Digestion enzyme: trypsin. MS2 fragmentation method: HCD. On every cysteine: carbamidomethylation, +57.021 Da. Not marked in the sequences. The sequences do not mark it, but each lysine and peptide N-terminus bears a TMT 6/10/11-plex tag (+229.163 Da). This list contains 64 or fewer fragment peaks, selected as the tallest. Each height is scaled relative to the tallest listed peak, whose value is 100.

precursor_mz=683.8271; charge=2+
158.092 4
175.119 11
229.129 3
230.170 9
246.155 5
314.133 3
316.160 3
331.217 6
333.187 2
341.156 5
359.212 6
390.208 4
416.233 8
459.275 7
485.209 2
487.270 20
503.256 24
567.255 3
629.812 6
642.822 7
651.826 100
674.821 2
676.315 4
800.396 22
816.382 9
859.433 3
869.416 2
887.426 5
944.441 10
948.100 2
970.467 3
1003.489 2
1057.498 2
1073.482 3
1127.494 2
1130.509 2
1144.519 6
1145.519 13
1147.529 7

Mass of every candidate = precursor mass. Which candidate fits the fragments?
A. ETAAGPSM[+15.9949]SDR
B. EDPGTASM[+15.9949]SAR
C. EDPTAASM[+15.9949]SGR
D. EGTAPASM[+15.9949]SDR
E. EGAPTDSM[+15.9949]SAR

E; EGAPTDSM[+15.9949]SAR. Compare the matched b and y ions: 2 for A, 7 for B, 2 for C, 3 for D and 9 for E.

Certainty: 99%
Explained peaks: 651.826 -> parent-CH4SO 2+ | 503.256 -> y5-CH4SO | 800.396 -> b6 | 487.270 -> b3 | 175.119 -> y1 | 944.441 -> y10-CH4SO | 230.170 -> intact tag | 816.382 -> y8-CH4SO | 416.233 -> b2 | 459.275 -> a3 | 359.212 -> b1 | 331.217 -> a1 | 887.426 -> b7 | 246.155 -> y2 | 158.092 -> y1-NH3 | 859.433 -> a7 | 567.255 -> y5 | 314.133 -> int. PTD | 316.160 -> y3-NH3 | 970.467 -> b8-CH4SO | 229.129 -> y2-NH3 | 1057.498 -> b9-CH4SO | 674.821 -> parent-H2O 2+ | 869.416 -> b7-H2O | 333.187 -> y3